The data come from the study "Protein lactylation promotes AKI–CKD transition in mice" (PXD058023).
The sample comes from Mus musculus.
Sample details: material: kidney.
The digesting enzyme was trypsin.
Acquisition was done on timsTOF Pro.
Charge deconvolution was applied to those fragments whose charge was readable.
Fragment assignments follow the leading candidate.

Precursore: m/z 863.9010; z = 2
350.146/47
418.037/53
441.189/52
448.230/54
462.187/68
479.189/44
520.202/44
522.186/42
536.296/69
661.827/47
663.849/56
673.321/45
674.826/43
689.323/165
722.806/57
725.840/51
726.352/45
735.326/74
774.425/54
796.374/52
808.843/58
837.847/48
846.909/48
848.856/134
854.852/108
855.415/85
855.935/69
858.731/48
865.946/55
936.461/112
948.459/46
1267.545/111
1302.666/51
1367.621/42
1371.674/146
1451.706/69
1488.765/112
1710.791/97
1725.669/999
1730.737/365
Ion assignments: [(462.187, "y4"), (689.323, "y6"), (725.840, "y12^2+"), (735.326, "b5")]
Possible peptides:
- EFEDK[+86.0368]GFVQVDDGR - very low, 35%